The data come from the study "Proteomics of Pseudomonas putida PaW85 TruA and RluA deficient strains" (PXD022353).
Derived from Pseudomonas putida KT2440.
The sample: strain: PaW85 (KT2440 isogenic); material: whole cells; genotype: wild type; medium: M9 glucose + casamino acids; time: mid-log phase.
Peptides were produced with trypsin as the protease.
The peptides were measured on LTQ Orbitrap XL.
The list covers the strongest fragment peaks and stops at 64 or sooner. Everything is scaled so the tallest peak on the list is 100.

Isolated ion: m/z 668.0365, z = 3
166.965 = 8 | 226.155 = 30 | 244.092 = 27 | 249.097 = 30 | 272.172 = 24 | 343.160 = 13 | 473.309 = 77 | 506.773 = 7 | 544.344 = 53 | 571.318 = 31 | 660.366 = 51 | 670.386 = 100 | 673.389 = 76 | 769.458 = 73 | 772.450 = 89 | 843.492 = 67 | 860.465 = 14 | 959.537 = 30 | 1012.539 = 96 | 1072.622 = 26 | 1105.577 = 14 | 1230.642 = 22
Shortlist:
  SDRLVVVQDFAVEAPKTK (near certain)
PTMs: none
Elemental formula: C89H148N24O28
Precursor error: -0.9 ppm
Bonds covered: 10 of 17
Taxon: Pseudomonas putida
Stretches of unproven order: S1-V5, P15-K18
Assigned peaks: 670.386 b6, 1012.539 b9, 772.450 y7, 473.309 y4, 673.389 y6, 769.458 b7, 843.492 y8, 544.344 y5, 571.318 b5, 226.155 PK internal, 244.092 QD internal, 1230.642 b11, 1105.577 y10, 343.160 VQD internal, 506.773 b9²⁺